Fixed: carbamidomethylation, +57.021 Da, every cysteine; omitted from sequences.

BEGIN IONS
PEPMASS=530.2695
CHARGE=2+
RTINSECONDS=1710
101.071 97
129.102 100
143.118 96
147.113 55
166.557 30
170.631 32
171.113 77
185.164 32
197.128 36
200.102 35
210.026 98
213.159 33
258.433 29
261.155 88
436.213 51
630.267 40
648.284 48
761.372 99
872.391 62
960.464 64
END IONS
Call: VAQLEEENK (0.99)
Modifications: none
Calculated monoisotopic mass: 1058.5244 Da
Precursor error: +0.0 ppm
Share of listed intensity explained: 71%
Bonds covered: 6 of 8
Observed mass: 1058.524 Da
Peak assignments: 147.113 = y1 +K, 261.155 = y2 +N, 648.284 = y5 +EEE, 761.372 = y6 +L, 960.464 = y8 +AQ, 171.113 = b2 +VA, 129.102 = y1-H2O, 630.267 = y5-H2O, 436.213 = y7-H2O^2, 143.118 = a2, 200.102 = AQ internal, 101.071 = imm. Q

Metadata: Protease for the digest: trypsin. Mass spectrometer: Q Exactive. Fragmentation method: HCD.